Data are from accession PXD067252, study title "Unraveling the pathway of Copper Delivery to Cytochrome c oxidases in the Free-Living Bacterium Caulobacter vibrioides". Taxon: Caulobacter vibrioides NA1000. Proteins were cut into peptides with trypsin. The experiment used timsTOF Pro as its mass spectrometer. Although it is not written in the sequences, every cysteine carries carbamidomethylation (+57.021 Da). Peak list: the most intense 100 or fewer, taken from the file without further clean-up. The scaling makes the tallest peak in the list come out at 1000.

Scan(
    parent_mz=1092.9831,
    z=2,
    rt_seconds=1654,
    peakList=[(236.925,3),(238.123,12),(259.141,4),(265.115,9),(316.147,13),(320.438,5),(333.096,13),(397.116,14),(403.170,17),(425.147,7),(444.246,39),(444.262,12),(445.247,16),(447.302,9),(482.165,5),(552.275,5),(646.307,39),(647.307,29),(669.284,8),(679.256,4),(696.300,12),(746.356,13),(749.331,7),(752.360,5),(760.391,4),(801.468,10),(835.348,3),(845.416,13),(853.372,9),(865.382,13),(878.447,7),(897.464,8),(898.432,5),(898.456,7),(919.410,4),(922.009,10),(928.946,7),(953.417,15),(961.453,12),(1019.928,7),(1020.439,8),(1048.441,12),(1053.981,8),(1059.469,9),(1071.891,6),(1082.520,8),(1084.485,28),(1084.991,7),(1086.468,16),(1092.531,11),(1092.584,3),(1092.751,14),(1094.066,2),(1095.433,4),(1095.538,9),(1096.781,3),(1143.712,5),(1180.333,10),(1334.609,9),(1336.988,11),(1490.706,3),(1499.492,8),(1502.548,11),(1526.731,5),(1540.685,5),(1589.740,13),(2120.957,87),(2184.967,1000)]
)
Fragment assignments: y4 at 444.246, y6 +SD at 646.307, y11 at 1334.609, y13 +GV at 1490.706, y14 +V at 1589.740, b2 +TY at 265.115, b3 +C at 425.147, b4 +G at 482.165, b18++ at 1019.928, y8-H2O at 878.447, p-NH3++ at 1084.485, p at 2184.967, y4 M+1 at 445.247, y6 M+1 at 647.307, p-NH3++ M+1 at 1084.991
Proposed peptide: TYCGNVGVQYM(ox)HISDPAEK (confidence 60%); alternatively none of these (confidence 40%)
Neutral mass: 2183.952 Da